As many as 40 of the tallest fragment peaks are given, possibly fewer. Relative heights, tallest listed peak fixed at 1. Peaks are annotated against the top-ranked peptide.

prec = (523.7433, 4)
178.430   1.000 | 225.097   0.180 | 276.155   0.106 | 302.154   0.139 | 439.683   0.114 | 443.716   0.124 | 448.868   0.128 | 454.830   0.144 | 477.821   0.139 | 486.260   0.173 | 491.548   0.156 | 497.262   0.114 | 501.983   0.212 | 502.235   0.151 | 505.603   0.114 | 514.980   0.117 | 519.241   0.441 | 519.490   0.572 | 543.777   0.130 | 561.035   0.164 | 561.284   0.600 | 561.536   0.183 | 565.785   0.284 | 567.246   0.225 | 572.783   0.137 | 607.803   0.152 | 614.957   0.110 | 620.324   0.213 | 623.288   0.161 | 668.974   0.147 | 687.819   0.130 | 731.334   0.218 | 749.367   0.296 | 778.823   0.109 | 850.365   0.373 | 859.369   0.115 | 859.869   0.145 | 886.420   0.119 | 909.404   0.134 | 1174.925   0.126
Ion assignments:
y(2)+ +EK	276.155
y(6)+	620.324
y(7)+ +E	749.367
y(8)+ +H	886.420
y(8)++	443.716
y(10)++ +VT	543.777
y(11)++ +Q	607.803
y(12)++ +C[Carbamidomethyl]	687.819
y(13)++ +S	731.334
y(16)+++ +RSY	623.288
y(17)+++ +H	668.974
y(17)++++	501.983
b(2)+ +SH	225.097
b(7)++	439.683
b(12)+++	491.548
b(15)++ +GST	859.369
y(6)-NH3++	302.154
b(15)-H2O++	850.365
parent-H2O++++	519.241
parent-NH3++++	519.490
y(17)++++ isotope	502.235
b(15)++ isotope	859.869
First choice: SHRSYSC[Carbamidomethyl]QVTHEGSTVEK [99%]
Calculated monoisotopic mass: 2090.9440 Da
Precursor error: +0.1 ppm
Cleavages seen: 11 of 17
Measured neutral mass: 2090.944 Da

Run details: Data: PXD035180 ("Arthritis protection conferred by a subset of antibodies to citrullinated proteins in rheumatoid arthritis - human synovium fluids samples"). organism=Homo sapiens. Synovial fluid from rheumatoid arthritis patients was subjected to immunoprecipitation with monoclonal anti-citrullinated protein antibodies (E4, L2, and the non-citrulline-binding mutant E4m) to identify captured proteins. Experimental condition: material: synovial fluid, immunoprecipitated; clinical group: rheumatoid arthritis. Proteins were proteolysed with trypsin. For these measurements the instrument was Orbitrap Fusion Lumos and fragmentation was done by HCD.